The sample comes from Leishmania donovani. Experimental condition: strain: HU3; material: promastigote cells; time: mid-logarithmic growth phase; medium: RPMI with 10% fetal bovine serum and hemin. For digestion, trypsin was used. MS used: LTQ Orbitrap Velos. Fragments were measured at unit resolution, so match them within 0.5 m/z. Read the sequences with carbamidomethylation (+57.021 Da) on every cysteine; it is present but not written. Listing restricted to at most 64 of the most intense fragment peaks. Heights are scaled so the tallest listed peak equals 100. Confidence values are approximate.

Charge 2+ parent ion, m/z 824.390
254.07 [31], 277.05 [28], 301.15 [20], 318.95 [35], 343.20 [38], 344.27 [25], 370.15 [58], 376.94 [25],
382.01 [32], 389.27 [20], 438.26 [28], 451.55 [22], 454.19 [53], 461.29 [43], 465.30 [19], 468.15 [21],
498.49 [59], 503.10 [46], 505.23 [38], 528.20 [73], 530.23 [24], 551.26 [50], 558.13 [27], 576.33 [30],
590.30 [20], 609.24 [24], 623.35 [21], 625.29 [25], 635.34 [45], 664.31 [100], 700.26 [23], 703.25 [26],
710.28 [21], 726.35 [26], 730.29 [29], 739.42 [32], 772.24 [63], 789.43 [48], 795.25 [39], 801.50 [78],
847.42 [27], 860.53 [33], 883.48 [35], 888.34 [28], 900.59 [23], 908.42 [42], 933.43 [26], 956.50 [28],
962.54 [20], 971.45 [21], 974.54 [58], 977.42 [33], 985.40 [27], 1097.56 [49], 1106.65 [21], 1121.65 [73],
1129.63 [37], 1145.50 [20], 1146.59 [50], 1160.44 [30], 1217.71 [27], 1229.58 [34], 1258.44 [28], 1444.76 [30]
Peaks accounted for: {"y4": 551.26, "y5": 664.31, "y6": 801.50, "y7": 900.59, "y8": 971.45, "y10": 1145.50, "b4": 343.20, "b5": 503.10, "b6": 590.30, "b9": 847.42, "b11": 1097.56, "b3-H2O": 254.07, "b8-H2O": 730.29}
What it could be:
1. (ac)-AASACSSAVHLDNFR (high)
Chemical formula: C68H106N22O24S | Calculated monoisotopic mass: 1646.7471 Da | Intensity explained: 23% | Bonds covered: 8 of 14 | Measured neutral mass: 1646.765 Da